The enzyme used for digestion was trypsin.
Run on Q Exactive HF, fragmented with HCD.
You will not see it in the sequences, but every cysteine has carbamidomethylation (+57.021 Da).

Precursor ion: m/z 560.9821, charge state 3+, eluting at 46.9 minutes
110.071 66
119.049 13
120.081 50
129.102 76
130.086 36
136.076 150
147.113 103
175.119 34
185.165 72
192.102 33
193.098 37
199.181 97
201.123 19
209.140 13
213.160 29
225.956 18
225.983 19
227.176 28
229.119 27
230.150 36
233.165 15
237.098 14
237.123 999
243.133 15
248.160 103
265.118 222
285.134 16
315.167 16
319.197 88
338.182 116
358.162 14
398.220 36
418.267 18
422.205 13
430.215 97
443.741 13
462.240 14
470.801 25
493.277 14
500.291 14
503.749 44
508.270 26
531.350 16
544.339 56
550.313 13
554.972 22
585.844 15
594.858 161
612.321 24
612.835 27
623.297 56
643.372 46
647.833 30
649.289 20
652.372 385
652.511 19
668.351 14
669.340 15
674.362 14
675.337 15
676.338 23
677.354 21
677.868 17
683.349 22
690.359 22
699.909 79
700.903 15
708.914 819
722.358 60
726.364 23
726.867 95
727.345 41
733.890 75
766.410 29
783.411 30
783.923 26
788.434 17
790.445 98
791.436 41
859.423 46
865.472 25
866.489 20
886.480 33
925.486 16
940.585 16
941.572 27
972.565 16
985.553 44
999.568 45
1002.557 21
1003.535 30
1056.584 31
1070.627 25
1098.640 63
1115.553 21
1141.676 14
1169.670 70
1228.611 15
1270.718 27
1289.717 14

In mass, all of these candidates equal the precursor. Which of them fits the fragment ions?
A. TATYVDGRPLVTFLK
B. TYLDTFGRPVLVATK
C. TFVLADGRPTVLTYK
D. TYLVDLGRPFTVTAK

B
Match counts for b and y ions: 2 for A, 13 for B, 3 for C and 7 for D.

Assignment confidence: near certain, 99%
Annotation: a2 at 237.123, y13²⁺ at 708.914, y12²⁺ at 652.372, b2 at 265.118, y11²⁺ at 594.858, imm. Y at 136.076, y1 at 147.113, y2 at 248.160, y14²⁺ at 790.445, y3 at 319.197, y13-H2O²⁺ at 699.909, y1-H2O at 129.102, internal-VL-CO at 185.165, y10²⁺ at 544.339, imm. F at 120.081, y12-H2O²⁺ at 643.372, y1-NH3 at 130.086, y2-H2O at 230.150, internal-VL at 213.160, internal-LD at 229.119, y10-NH3 at 1070.627, y9²⁺ at 470.801, y4-NH3²⁺ at 201.123, y4 at 418.267, y5 at 531.350, y9 at 940.585